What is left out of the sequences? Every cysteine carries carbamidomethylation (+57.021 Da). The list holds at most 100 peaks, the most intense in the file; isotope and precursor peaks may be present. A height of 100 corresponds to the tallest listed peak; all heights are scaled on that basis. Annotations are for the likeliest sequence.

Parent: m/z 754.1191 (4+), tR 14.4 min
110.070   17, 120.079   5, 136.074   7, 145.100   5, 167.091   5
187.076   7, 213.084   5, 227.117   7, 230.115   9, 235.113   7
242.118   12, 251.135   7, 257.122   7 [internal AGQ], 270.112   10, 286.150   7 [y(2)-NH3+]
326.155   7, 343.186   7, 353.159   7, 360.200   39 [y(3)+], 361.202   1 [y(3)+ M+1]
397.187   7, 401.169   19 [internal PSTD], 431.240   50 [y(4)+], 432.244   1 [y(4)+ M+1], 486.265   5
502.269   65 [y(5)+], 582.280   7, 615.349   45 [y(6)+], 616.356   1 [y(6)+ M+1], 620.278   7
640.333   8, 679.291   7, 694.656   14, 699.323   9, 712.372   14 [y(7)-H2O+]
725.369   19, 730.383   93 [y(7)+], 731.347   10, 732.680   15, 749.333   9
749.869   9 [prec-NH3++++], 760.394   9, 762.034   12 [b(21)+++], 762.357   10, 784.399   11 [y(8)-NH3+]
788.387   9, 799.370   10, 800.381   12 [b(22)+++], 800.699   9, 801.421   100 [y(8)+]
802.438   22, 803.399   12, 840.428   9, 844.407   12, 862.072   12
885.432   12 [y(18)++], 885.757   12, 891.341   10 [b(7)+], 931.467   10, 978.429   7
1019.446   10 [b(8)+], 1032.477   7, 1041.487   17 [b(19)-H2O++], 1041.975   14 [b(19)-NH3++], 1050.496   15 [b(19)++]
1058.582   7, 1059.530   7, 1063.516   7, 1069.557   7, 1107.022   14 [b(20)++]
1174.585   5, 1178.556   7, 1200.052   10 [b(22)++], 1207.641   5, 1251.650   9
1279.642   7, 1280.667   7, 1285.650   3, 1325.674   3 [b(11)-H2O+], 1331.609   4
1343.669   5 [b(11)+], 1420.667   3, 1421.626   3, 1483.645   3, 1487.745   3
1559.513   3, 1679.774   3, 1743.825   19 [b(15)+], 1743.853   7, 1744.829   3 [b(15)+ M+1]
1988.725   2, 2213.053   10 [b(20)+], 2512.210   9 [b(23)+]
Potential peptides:
* AM[+15.9949]EEREEKPKVPSTDPDGSLADLAAGQR [90%]
Chemical formula: C124H205N37O48S | Theoretical neutral mass: 3012.4458 Da | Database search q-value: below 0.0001 | Neutral mass: 3012.447 Da | Residues whose order the peaks leave open: A1-E7, P9-K10, P12-D15, P16-S19, G26-R28

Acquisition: The sample: organism: Hordeum vulgare; strain: Golden Promise; material: embryo; extract: phosphopeptide enrichment (HAMMOC, titania). Digestion: trypsin. Instrument = TripleTOF 5600.